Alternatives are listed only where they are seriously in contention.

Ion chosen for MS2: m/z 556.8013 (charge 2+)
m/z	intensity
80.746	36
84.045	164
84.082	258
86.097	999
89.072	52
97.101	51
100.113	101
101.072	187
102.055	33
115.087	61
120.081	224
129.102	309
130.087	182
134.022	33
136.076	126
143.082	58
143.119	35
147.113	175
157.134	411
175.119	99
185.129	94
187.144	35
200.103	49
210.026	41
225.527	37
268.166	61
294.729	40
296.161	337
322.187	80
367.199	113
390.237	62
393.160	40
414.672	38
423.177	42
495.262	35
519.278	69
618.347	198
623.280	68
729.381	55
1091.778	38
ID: [-17.0265]-QLAAQVEKDK (near certain)
Formula: C48H81N13O17 | Intensity explained: 76% | Cleavages seen: 6 of 9 | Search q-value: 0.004 | Residues the ladder does not order: Q1-A3, K8-D9
Ion assignments:
84.045 → a1
84.082 → imm(K-NH3)
86.097 → imm(L/I)
101.072 → imm(Q)
102.055 → imm(E)
115.087 → internal-AA-CO
129.102 → y1-H2O
130.087 → y1-NH3
143.082 → internal-AA
147.113 → y1
157.134 → internal-LA-CO
185.129 → internal-LA
200.103 → internal-AQ
268.166 → a3
296.161 → b3
367.199 → b4
390.237 → y3
495.262 → b5
519.278 → y4
618.347 → y5
729.381 → y6-NH3

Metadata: Proteins were digested with trypsin. The data come from Q Exactive Plus. Fragment peaks have been charge-reduced to 1+ wherever their charge could be determined.